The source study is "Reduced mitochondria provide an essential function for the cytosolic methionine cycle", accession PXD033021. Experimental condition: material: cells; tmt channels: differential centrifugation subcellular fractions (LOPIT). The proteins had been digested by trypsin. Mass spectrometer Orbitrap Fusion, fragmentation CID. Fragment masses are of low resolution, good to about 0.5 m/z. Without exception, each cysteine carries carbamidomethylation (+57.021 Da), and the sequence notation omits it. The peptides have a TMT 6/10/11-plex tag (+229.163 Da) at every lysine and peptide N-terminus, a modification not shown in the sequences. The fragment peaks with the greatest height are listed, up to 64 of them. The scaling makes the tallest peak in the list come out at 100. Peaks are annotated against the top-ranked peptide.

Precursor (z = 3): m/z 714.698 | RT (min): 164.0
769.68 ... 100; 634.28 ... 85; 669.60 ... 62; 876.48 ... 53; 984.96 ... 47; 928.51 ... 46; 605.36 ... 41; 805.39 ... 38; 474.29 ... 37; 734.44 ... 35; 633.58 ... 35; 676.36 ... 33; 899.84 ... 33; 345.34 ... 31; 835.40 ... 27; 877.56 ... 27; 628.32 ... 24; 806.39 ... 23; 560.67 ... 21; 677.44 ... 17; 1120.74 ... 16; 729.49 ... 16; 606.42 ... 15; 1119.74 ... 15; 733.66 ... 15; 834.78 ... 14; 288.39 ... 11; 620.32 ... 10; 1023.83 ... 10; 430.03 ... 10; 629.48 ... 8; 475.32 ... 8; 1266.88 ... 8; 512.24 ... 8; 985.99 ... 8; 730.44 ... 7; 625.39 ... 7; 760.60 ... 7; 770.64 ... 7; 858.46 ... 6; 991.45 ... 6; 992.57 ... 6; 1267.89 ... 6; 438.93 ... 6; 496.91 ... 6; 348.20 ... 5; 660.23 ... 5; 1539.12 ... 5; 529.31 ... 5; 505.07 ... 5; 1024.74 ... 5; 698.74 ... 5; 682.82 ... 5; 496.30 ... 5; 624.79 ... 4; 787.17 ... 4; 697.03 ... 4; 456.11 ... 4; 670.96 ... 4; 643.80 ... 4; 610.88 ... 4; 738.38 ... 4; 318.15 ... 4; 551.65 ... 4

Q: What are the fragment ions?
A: 288.39: y2, 345.34: y3, 474.29: y4, 605.36: y5, 676.36: y6, 805.39: y7, 876.48: y8, 512.24: y9++, 529.31: b3, 628.32: b4, 729.49: b5, 991.45: b7, 1119.74: b8, 560.67: b8++, 1266.88: b9, 669.60: b10++, 769.68: b12++, 835.40: b13++, 899.84: b14++, 984.96: b16++, 760.60: b12-H2O++, 633.58: y11++ or b9++, 475.32: y4 isotope, 606.42: y5 isotope, 629.48: b4 isotope, 677.44: y6 isotope, 730.44: b5 isotope, 806.39: y7 isotope, 877.56: y8 isotope, 1267.89: b9 isotope

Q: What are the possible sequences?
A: LGEVTFDQFAEAMEGLR (99%)

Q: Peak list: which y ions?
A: y2, y3, y4, y5, y6, y7, y8 and y9.